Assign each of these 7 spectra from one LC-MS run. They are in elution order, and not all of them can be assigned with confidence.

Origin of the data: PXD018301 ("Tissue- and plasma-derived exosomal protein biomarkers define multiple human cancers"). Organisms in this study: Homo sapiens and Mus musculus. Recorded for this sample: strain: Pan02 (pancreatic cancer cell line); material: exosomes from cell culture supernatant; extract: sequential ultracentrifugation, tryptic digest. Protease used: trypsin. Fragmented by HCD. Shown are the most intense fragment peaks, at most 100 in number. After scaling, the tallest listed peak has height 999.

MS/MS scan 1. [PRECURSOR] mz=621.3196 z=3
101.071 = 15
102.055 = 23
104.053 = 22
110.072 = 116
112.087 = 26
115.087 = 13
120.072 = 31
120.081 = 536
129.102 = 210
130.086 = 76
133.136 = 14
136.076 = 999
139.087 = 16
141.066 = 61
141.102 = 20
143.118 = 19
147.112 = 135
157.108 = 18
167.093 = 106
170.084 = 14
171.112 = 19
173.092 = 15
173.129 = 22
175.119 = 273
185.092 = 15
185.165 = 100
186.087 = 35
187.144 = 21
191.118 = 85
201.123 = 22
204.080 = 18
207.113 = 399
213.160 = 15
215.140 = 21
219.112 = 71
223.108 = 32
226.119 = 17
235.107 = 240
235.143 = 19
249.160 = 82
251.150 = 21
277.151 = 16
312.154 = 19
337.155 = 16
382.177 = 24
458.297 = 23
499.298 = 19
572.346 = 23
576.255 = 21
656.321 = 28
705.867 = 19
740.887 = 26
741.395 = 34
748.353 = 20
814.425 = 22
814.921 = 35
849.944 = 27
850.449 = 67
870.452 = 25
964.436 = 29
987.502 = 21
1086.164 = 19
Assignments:
- y1 +R, 175.119
- y6, 850.449
- y7 +H, 987.502
- y12++, 740.887
- y13++ +F, 814.425
- y14++ +A, 849.944
- b2 +YA, 235.107
- b3 +F, 382.177
- y1-H2O, 157.108
- a2, 207.113
- int. AT, 173.092
- int. AF-CO, 191.118
- int. AF, 219.112
- int. HI, 251.150
- imm(H), 110.072
- imm(R-NH3), 112.087
- imm(F), 120.081
- imm(Y), 136.076
- y12++ iso1, 741.395
- y13++ iso1, 814.921
Sequence: YAFATAHIHGE(cam)IYRR
Confidence in the match: speculative, 30%
Other candidates: another sequence or form, fair, 70%

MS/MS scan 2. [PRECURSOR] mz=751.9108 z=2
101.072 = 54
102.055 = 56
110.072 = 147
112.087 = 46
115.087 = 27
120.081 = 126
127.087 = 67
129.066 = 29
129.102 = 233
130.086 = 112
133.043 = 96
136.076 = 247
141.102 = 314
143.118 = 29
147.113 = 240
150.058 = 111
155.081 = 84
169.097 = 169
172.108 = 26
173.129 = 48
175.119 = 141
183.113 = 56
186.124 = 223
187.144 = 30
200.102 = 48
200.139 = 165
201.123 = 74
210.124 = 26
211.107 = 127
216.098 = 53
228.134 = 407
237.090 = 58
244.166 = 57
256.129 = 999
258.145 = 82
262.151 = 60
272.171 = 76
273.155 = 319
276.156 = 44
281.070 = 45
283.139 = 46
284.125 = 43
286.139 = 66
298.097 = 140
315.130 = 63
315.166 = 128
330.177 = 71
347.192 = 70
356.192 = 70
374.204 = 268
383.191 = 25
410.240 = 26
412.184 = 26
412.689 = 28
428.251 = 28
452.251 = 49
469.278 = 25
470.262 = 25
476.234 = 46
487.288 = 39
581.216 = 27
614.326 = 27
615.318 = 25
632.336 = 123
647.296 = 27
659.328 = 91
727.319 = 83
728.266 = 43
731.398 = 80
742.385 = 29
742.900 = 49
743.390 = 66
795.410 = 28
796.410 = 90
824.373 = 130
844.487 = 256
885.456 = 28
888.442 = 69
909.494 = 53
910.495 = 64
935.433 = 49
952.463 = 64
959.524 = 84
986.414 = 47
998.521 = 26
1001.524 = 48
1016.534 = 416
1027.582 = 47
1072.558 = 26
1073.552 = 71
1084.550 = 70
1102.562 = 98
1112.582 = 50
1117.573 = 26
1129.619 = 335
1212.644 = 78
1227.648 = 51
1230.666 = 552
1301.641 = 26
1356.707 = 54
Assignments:
- y1 +K, 147.113
- y2 +E, 276.156
- y3 +A, 347.192
- y4 +E, 476.234
- y5 +R, 632.336
- y6 +V, 731.398
- y7 +L, 844.487
- y8 +D, 959.524
- y9 +G, 1016.534
- y10 +L, 1129.619
- y11 +T, 1230.666
- b2 +SK(cam), 273.155
- b3 +T, 374.204
- b4 +L, 487.288
- b6 +GD, 659.328
- b9 +LVR, 1027.582
- b12 +EAE, 1356.707
- y1-H2O, 129.102
- y1-NH3, 130.086
- y2-H2O, 258.145
- y5-H2O, 614.326
- y9-H2O, 998.521
- y10-NH3, 1112.582
- y11-H2O, 1212.644
- b2-NH3, 256.129
- b3-H2O, 356.192
- b4-H2O, 469.278
- b4-NH3, 470.262
- p-H2O++, 742.900
- p-NH3++, 743.390
- int. LGD, 286.139
- imm(E), 102.055
- imm(R-NH3), 112.087
Sequence: SK(cam)TLGDLVREAEK
Confidence in the match: tentative, 50%
Other candidates: (cam)-SKTLGDLVREAEK, speculative, 20%; another sequence or form, speculative, 30%

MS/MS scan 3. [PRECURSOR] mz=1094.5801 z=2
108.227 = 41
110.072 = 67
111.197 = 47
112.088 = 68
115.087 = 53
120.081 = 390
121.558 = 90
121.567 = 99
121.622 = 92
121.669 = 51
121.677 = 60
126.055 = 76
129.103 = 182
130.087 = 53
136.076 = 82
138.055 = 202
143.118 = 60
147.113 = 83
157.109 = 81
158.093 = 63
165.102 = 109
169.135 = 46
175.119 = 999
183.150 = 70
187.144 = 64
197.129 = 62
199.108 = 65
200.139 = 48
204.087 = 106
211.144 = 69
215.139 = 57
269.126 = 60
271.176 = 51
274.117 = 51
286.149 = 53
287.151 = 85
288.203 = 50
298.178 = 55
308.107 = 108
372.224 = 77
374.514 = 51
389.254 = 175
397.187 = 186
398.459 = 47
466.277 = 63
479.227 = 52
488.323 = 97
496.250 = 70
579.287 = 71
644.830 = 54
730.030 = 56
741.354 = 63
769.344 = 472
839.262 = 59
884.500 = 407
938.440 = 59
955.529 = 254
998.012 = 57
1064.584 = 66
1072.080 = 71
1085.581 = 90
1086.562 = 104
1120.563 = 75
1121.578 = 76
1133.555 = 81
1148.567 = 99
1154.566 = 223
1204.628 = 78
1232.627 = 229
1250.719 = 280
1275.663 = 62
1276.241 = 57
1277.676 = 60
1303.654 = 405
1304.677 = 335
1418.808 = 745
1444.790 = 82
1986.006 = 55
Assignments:
- y1 +R, 175.119
- y2 +L, 288.203
- y3 +T, 389.254
- y4 +V, 488.323
- y8, 884.500
- y9 +A, 955.529
- y12 +PVV, 1250.719
- y14 +PA, 1418.808
- b2 +FC(cam), 308.107
- b6, 769.344
- b10, 1133.555
- b11 +V, 1232.627
- b12 +A, 1303.654
- y1-H2O, 157.109
- y1-NH3, 158.093
- y2-NH3, 271.176
- y3-NH3, 372.224
- b19-H2O++, 998.012
- a6, 741.354
- a11, 1204.628
- a12, 1275.663
- int. PV-CO, 169.135
- int. TL-CO, 187.144
- int. PV, 197.129
- int. TL, 215.139
- int. PGN, 269.126
- int. PGNQV, 496.250
- imm(R-NH3), 112.088
- imm(F), 120.081
Sequence: FC(cam)GTFRPAPVVAPGNQVTLR at M+1
Confidence in the match: firm, 99%
Other candidates: none close
Calculated monoisotopic mass: 2186.1419 Da
Intensity explained: 58%
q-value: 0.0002
Source protein: Procollagen C-endopeptidase enhancer 1 (Pcolce, Q61398)

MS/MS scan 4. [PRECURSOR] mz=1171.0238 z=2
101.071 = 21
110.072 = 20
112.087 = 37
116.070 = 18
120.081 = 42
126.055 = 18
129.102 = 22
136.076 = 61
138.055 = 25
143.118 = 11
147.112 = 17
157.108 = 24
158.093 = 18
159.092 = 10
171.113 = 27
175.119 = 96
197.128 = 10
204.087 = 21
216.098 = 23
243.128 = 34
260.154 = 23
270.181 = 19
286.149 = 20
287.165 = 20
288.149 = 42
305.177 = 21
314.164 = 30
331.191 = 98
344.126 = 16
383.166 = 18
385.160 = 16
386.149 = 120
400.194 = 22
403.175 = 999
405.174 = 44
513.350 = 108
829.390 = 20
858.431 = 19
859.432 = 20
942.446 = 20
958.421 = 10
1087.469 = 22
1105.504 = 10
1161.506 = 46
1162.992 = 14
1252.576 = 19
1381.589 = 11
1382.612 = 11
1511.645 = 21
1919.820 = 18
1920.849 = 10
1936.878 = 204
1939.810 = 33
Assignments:
- y1 +R, 175.119
- y7, 942.446
- y8 +Y, 1105.504
- y9 +F, 1252.576
- y15, 1936.878
- b2 +RM, 288.149
- b3 +D, 403.175
- b7, 829.390
- b8 +E, 958.421
- b9 +E, 1087.469
- y1-H2O, 157.108
- y1-NH3, 158.093
- y2-NH3, 286.149
- y3-NH3, 400.194
- y15-NH3, 1919.820
- b3-H2O, 385.160
- b3-NH3, 386.149
- a2, 260.154
- p-NH3++, 1161.506
- int. SQ, 216.098
- int. MDP, 344.126
- imm(Q), 101.071
- imm(R-NH3), 112.087
- imm(F), 120.081
- imm(Y), 136.076
Sequence: RMDPLSEEEFYSQFYNQR at M+2
Confidence in the match: good, 90%
Other candidates: none close
Calculated monoisotopic mass: 2338.0324 Da
Intensity explained: 73%
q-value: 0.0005
Source protein: DNA dC->dU-editing enzyme APOBEC-3 (Apobec3, Q99J72)

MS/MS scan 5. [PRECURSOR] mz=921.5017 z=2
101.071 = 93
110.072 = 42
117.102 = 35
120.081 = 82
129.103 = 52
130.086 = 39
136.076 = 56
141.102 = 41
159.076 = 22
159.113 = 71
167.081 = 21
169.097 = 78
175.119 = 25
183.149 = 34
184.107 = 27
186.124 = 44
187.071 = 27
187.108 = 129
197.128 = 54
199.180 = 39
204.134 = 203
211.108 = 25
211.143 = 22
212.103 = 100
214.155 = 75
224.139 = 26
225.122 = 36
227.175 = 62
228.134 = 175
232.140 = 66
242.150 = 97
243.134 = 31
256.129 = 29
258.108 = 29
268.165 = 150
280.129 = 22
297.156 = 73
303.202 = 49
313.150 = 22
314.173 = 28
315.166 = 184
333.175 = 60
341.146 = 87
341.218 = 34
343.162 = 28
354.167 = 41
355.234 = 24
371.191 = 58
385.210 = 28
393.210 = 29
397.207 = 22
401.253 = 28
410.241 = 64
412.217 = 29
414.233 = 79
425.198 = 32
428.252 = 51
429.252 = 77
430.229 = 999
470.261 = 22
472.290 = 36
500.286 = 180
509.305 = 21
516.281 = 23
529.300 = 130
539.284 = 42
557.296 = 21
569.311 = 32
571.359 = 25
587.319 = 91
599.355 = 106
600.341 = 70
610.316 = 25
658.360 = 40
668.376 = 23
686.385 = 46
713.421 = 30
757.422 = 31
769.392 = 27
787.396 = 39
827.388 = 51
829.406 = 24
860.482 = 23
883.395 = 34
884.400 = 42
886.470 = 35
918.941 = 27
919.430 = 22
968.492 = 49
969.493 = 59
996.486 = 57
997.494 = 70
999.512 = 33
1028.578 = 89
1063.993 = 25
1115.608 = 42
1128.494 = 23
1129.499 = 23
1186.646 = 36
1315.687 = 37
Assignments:
- y1 +K(cam), 204.134
- y2 +E, 333.175
- y3 +P, 430.229
- y4 +V, 529.300
- y5 +A, 600.341
- y6 +L, 713.421
- y7 +F, 860.482
- y9 +PA, 1028.578
- y10 +S, 1115.608
- y11 +A, 1186.646
- y12 +E, 1315.687
- b2 +VS, 187.108
- b4 +VQ, 414.233
- y1-H2O, 186.124
- y2-H2O, 315.166
- y3-H2O, 412.217
- b2-H2O, 169.097
- b3-H2O, 268.165
- b4-NH3, 397.207
- b5-H2O, 509.305
- a2, 159.113
- int. AS, 159.076
- int. VP, 197.128
- int. QL-CO, 214.155
- int. LE-H2O, 225.122
- int. VQ, 228.134
- int. QL, 242.150
- int. LE, 243.134
- int. ASP, 256.129
- int. LEA, 314.173
- int. VQL, 341.218
- int. QLE, 371.191
- int. SVQL, 428.252
- int. PAFL, 429.252
- int. VQLE, 470.261
- int. PAFLA, 500.286
- int. PAFLAV, 599.355
- imm(Q), 101.071
- imm(F), 120.081
Sequence: VSVQLEASPAFLAVPEK(cam)
Confidence in the match: tentative, 50%
Other candidates: VSVQLEASPAFLAVPE(cam)K, speculative, 25%; another sequence or form, speculative, 25%

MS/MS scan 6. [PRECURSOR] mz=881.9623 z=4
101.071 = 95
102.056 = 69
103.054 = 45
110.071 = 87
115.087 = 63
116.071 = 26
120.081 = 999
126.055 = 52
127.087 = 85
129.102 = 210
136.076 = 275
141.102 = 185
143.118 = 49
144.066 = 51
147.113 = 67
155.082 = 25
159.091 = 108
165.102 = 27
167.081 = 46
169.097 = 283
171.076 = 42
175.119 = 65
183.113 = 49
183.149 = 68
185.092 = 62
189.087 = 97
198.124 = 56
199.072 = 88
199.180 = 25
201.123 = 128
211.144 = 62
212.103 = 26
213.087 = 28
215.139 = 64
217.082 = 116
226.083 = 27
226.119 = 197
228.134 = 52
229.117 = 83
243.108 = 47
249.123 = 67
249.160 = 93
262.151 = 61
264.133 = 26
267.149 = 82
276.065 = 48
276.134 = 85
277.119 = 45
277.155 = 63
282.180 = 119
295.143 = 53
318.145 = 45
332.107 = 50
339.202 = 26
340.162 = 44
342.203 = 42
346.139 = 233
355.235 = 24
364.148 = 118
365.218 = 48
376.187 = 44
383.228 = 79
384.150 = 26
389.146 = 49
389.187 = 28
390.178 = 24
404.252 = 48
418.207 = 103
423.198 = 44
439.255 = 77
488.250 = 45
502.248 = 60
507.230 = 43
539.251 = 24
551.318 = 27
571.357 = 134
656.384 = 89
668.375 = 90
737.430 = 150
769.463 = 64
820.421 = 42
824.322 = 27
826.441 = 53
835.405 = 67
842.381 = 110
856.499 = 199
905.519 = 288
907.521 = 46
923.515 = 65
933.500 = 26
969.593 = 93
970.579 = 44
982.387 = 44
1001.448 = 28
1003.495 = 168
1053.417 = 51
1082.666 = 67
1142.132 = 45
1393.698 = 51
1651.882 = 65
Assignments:
- y1 +K, 147.113
- y5, 656.384
- y6 +I, 769.463
- y7 +S, 856.499
- y8 +I, 969.593
- y9 +L, 1082.666
- y14, 1651.882
- y14++, 826.441
- y19++, 1142.132
- b2 +DT, 217.082
- b3 +F, 364.148
- y1-H2O, 129.102
- b2-H2O, 199.072
- b3-H2O, 346.139
- a2, 189.087
- int. QNP, 340.162
- int. EVL, 342.203
- int. VFE, 376.187
- int. FQN, 390.178
- int. PQYV, 488.250
- int. YVFE, 539.251
- imm(Q), 101.071
- imm(E), 102.056
- imm(F), 120.081
- imm(Y), 136.076
Sequence: DTFFQNPQYVFEVKKPEDEVLISIQQRPK at M+2
Confidence in the match: fair, 80%
Other candidates: another sequence or form, speculative, 20%

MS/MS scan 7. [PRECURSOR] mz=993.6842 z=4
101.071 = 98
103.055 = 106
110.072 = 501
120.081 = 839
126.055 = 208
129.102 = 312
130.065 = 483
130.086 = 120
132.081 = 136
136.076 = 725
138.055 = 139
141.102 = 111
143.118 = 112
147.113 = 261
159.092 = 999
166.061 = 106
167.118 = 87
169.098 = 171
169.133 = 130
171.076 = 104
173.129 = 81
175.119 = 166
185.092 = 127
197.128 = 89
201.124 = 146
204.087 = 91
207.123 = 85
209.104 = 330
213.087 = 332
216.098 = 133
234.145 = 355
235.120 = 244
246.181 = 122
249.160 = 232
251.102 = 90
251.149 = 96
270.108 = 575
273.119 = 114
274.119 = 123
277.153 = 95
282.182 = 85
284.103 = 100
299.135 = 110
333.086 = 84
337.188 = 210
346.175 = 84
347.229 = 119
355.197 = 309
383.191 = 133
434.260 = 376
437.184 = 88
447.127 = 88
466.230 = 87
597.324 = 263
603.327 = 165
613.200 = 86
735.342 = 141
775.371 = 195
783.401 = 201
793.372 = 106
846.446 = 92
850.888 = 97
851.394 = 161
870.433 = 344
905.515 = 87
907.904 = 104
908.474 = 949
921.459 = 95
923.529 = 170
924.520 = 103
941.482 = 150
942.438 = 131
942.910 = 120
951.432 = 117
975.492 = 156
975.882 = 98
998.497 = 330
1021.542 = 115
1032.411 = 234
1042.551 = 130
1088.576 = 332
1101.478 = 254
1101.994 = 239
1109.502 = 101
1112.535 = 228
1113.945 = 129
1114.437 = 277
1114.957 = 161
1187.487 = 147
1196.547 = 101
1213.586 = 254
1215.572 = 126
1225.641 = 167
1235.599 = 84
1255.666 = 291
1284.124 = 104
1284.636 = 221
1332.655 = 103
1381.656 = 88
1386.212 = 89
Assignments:
- y1 +K, 147.113
- y2 +S, 234.145
- y3 +L, 347.229
- y4 +S, 434.260
- y5 +Y, 597.324
- y6 +W, 783.401
- y7 +S, 870.433
- y8 +A, 941.482
- y9 +G, 998.497
- y10 +N, 1112.535
- y11 +T, 1213.586
- b16++, 975.882
- b18++ +DY, 1114.957
- y1-H2O, 129.102
- y1-NH3, 130.086
- y11-NH3, 1196.547
- int. GAS, 216.098
- int. PDG, 270.108
- int. TNG, 273.119
- int. C(cam)GD, 333.086
- int. PDGI, 383.191
- int. SWY, 437.184
- int. NC(cam)GD, 447.127
- imm(Q), 101.071
- imm(H), 110.072
- imm(F), 120.081
- imm(Y), 136.076
- imm(W), 159.092
Sequence: VYSYAHGWM(ox)HQGWNC(cam)GDYFPDGITNGASWYSLSK at M+1
Confidence in the match: fair, 75%
Other candidates: another sequence or form, speculative, 25%